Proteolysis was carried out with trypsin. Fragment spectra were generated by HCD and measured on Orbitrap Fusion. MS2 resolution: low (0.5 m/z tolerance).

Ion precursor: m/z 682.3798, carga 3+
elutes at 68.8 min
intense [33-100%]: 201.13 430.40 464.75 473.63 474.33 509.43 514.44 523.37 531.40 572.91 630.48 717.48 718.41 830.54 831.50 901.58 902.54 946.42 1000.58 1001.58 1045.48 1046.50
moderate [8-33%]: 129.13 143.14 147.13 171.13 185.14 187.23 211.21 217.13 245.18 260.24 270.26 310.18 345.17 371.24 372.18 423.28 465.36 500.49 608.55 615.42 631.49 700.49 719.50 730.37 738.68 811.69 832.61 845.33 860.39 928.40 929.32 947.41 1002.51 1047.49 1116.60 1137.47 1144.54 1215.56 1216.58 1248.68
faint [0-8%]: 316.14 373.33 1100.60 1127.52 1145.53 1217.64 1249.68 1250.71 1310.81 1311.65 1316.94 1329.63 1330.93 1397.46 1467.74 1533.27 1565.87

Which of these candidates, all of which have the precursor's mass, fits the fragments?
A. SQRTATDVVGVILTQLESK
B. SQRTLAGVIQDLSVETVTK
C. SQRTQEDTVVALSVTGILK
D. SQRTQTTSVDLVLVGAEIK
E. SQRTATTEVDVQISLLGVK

Candidate C.

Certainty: very high, 99%
Marked peaks:
y(1)-18: 129.13
y(1): 147.13
y(2): 260.24
y(6)^2: 316.14
y(3): 373.33
b(7)^2: 423.28
y(4): 430.40
b(8)^2: 473.63
b(9)-18^2 or y(5)-17: 514.44
b(9)^2: 523.37
y(5): 531.40
b(10)^2: 572.91
b(11)^2: 608.55
y(6): 630.48
y(6)+i: 631.49
y(7)-17: 700.49
y(7): 717.48
y(7)+i: 718.41
b(6): 730.37
y(8): 830.54
y(8)+i: 831.50
b(7): 845.33
y(9): 901.58
y(9)+i: 902.54
b(8)-18: 928.40
b(8)-18+i: 929.32
b(8): 946.42
b(8)+i: 947.41
y(10): 1000.58
y(10)+i: 1001.58
b(9): 1045.48
b(9)+i: 1046.50
b(10)-17: 1127.52
b(10): 1144.54
b(10)+i: 1145.53
b(11): 1215.56
b(11)+i: 1216.58
b(12)-18: 1310.81
b(12)-17: 1311.65